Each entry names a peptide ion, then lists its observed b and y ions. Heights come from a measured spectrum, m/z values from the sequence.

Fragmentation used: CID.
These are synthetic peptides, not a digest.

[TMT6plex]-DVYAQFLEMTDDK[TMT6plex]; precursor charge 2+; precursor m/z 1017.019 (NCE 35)
345.20	36	b1
376.28	100	y1
444.27	31	b2
484.23	1	y6++
491.30	56	y2
540.78	3	y7++
606.33	20	y3
607.33	54	b3
678.37	51	b4
707.38	29	y4
713.86	3	y10++
795.39	7	y11++
806.42	83	b5
838.42	63	y5
953.49	63	b6
967.46	54	y6
1066.58	53	b7
1080.54	51	y7
1195.62	59	b8
1227.61	57	y8
1326.66	23	b9
1355.67	21	y9
1426.71	36	y10
1427.71	24	b10
1542.73	37	b11
1589.77	30	y11
1657.76	61	b12
1688.84	14	y12

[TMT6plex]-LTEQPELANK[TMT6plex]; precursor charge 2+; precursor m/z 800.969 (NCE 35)
343.25	16	b1
376.28	11	y1
444.30	11	b2
450.77	1	y6++
490.32	17	y2
561.36	22	y3
573.34	47	b3
674.44	25	y4
701.40	80	b4
900.54	100	y6
927.50	20	b6
1028.59	21	y7
1040.58	15	b7
1111.62	15	b8
1157.64	14	y8
1225.66	8	b9
1258.68	32	y9

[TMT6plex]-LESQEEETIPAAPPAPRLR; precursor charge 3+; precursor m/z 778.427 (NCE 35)
271.18	3	y4++
288.20	2	y2
306.70	1	y5++
343.25	8	b1
355.23	9	y6++
403.75	63	y7++
439.27	11	y8++
444.30	3	y3
472.30	23	b2
474.79	3	y9++
523.32	58	y10++
541.36	9	y4
559.33	10	b3
579.86	22	y11++
612.39	4	y5
630.38	20	y12++
687.39	37	b4
694.90	20	y13++
709.45	22	y6
759.43	13	y14++
806.50	88	y7
816.43	59	b5
823.95	5	y15++
877.54	12	y8
887.98	2	y16++
931.49	40	y17++
945.47	46	b6
948.57	9	y9
996.01	11	y18++
1023.54	6	b17++
1045.63	100	y10
1074.52	31	b7
1080.08	32	b18++
1158.71	22	y11
1175.56	39	b8
1259.76	2	y12
1288.65	33	b9
1456.74	3	b11
1527.77	7	b12

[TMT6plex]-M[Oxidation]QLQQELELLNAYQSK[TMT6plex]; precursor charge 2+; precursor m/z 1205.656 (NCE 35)
376.28	5	y1
377.21	2	b1
463.31	12	y2
505.26	1	b2
591.37	10	y3
618.35	9	b3
746.41	5	b4
754.43	19	y4
768.93	2	y11++
825.47	19	y5
874.47	11	b5
939.51	79	y6
953.53	3	y14++
1003.51	6	b6
1017.56	2	y15++
1052.59	57	y7
1116.59	15	b7
1165.68	100	y8
1245.63	25	b8
1294.72	35	y9
1358.72	25	b9
1407.80	42	y10
1471.80	39	b10
1536.85	25	y11
1585.85	5	b11
1656.88	9	b12
1664.91	20	y12
1792.96	12	y13
1819.95	4	b13
1906.05	8	y14
1948.00	4	b14

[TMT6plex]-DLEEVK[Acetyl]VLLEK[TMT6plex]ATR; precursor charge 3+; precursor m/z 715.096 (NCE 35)
276.17	3	y2
345.20	30	b1
347.20	6	y3
352.73	23	y4++
417.26	4	y5++
458.28	13	b2
473.80	9	y6++
493.27	24	b6++
530.34	21	y7++
542.81	14	b7++
579.87	17	y8++
587.32	36	b3
599.35	4	b8++
664.93	20	y9++
704.46	17	y4
716.37	1	b4
778.98	31	y11++
815.43	43	b5
833.50	52	y5
843.50	30	y12++
899.04	32	b11++
900.05	77	y13++
934.56	31	b12++
946.59	34	y6
985.08	44	b13++
985.54	100	b6
1059.67	32	y7
1084.61	27	b7
1158.74	18	y8
1197.69	12	b8
1310.78	5	b9
1328.85	7	y9
1427.91	1	y10
1439.82	7	b10

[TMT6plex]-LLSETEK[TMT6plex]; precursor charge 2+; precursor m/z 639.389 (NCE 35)
343.25	75	b1
376.28	47	y1
456.34	53	b2
505.32	17	y2
543.37	23	b3
606.37	63	y3
672.41	36	b4
735.41	27	y4
773.46	15	b5
822.44	100	y5
902.50	32	b6
935.52	92	y6

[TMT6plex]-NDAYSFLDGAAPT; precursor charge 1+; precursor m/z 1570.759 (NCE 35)
459.24	5	b2
530.28	4	b3
693.34	10	b4
780.37	9	b5
927.44	14	b6
1040.53	17	b7
1041.49	1	y10
1155.55	86	b8
1212.57	20	b9
1283.61	69	b10
1354.65	100	b11
1451.70	2	b12

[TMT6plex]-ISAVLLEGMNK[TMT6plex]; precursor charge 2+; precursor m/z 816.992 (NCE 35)
343.25	22	b1
376.28	64	y1
430.29	14	b2
490.32	17	y2
501.32	33	b3
600.39	84	b4
602.35	5	y9++
621.36	11	y3
645.87	19	y10++
678.38	59	y4
713.48	100	b5
826.56	25	b6
920.51	49	y6
955.60	47	b7
1012.62	10	b8
1033.59	53	y7
1132.66	24	y8
1143.66	8	b9
1203.70	9	y9
1257.71	19	b10
1290.73	28	y10

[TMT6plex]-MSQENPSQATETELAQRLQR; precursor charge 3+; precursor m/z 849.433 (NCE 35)
286.68	3	y4++
303.18	3	y2
350.71	2	y5++
361.21	15	b1
386.23	2	y6++
416.26	10	y3
442.77	24	y7++
448.24	11	b2
507.30	3	y8++
557.82	20	y9++
572.36	1	y4
576.30	19	b3
622.34	3	y10++
672.87	6	y11++
700.42	5	y5
705.34	40	b4
708.38	11	y12++
771.46	5	y6
772.41	8	y13++
815.93	12	y14++
819.39	100	b5
864.46	31	y15++
884.54	10	y7
916.44	6	b6
921.48	52	y16++
986.00	14	y17++
1003.47	16	b7
1013.59	2	y8
1050.03	7	y18++
1066.02	12	b17++
1093.54	83	y19++
1114.63	12	y9
1122.56	12	b18++
1131.53	18	b8
1186.59	76	b19++
1202.57	12	b9
1243.68	1	y10
1303.61	4	b10
1344.72	1	y11
1415.76	2	y12
1432.66	8	b11
1533.71	1	b12
1543.82	3	y13
1662.75	4	b13

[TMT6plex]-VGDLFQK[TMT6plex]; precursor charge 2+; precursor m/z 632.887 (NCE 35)
329.24	10	b1
376.28	14	y1
386.26	4	b2
501.29	100	b3
504.33	11	y2
614.37	10	b4
651.40	14	y3
761.44	10	b5
764.49	87	y4
879.51	4	y5
889.50	10	b6
936.54	30	y6